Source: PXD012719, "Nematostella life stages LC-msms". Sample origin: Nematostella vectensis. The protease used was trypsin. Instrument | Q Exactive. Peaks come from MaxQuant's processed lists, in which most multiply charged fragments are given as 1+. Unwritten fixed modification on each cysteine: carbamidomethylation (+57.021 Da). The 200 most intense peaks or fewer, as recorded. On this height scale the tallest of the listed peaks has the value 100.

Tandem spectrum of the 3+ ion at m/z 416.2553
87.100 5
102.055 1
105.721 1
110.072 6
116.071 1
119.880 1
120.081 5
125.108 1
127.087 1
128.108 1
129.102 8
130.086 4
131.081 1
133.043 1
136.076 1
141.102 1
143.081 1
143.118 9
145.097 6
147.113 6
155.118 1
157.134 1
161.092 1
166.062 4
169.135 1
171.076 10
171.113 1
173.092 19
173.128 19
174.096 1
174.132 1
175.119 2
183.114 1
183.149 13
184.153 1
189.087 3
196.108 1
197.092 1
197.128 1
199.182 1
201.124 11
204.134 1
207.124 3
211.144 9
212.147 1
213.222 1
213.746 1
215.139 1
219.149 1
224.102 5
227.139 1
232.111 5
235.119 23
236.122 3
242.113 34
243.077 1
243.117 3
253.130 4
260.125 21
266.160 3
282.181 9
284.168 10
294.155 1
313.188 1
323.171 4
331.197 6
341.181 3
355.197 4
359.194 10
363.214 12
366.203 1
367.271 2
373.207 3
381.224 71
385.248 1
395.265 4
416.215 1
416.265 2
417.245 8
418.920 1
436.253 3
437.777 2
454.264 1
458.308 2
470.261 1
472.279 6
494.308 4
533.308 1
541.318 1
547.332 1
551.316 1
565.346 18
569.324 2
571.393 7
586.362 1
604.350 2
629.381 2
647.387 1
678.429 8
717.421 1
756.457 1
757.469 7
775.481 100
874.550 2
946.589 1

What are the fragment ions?
y(1)	147.113
y(2)	284.168
y(3)	381.224
y(4)	494.308
y(5)	565.346
y(6)	678.429
y(7)	775.481
y(8)	874.550
y(8) 2+	437.777
b(2)	201.124
b(4)	373.207
b(5)	472.279
b(6)	569.324
y(1)-H2O	129.102
y(1)-NH3	130.086
y(2)-H2O	266.160
y(3)-H2O	363.214
b(2)-H2O	183.114
b(4)-H2O	355.197
b(5)-H2O	454.264
b(6)-H2O	551.316
a(2)	173.128
AV-CO internal	143.118
TA-CO internal	145.097
ST-CO internal	161.092
VP-CO internal	169.135
ST-H2O internal	171.076
AV internal	171.113
TA internal	173.092
PL-CO internal	183.149
ST internal	189.087
VP internal	197.128
PH-CO internal	207.124
PL internal	211.144
PH internal	235.119
STA-H2O internal	242.113
STA internal	260.125
PLA internal	282.181
STAV internal	359.194
PLAI internal	395.265
imm. H	110.072
TA internal 13C	174.096
a(2) 13C	174.132
PL-CO internal 13C	184.153
PL internal 13C	212.147
PH internal 13C	236.122
STA-H2O internal 13C	243.117

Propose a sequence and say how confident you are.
{"ISTAVPLAIPHK": 0.99}

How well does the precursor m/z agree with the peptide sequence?
Theoretical m/z = 416.2554, thus error = -0.3 ppm.

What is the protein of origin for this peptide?
Steroid 21-hydroxylase (NEMVEDRAFT_v1g234969, A7S5T4), residues 361 to 372.

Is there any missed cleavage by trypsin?
None were missed.

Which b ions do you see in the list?
b2, b4, b5 and b6.